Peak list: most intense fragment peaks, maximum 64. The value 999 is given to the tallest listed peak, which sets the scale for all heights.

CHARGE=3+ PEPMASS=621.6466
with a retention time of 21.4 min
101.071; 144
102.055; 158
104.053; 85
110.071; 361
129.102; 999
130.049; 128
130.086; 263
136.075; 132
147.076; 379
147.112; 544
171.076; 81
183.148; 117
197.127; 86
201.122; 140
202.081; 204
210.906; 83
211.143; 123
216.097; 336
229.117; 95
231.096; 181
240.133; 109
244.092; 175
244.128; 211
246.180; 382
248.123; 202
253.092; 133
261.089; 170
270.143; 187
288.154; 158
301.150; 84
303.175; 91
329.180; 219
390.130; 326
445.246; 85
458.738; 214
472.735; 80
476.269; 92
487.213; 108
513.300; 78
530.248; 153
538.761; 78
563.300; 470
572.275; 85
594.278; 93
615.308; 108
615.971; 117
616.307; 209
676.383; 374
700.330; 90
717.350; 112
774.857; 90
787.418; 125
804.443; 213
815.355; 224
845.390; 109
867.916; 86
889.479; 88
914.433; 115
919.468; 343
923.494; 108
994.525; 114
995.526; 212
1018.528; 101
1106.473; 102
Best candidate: KENDKTEVDQLSTEVK, probability 99%
Elemental formula: C77H131N21O32; Precursor error: -4.8 ppm; Matched intensity: 48%; Bond coverage: 11 of 15; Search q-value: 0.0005
Assigned peaks: 147.112 y1 +K, 246.180 y2 +V, 476.269 y4 +TE, 563.300 y5 +S, 676.383 y6 +L, 804.443 y7 +Q, 919.468 y8 +D, 1018.528 y9 +V, 867.916 y15^2+, 487.213 b4, 615.308 b5 +K, 845.390 b7 +TE, 472.735 b8^2+ +V, 530.248 b9^2+ +D, 594.278 b10^2+ +Q, 129.102 y1-H2O, 130.086 y1-NH3, 787.418 y7-NH3, 616.307 y11-NH3^2+, 240.133 b2-H2O, 615.971 precursor-NH3^3+, 329.180 internal-QLS, 101.071 Imm-Q, 102.055 Imm-E

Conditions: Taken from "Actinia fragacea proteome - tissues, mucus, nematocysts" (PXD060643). Source organism: Actinia fragacea. Sample conditions: extract: SDT buffer protein extract, trypsin digest. Proteins were subjected to digestion with trypsin. Measured on Q Exactive HF (HCD).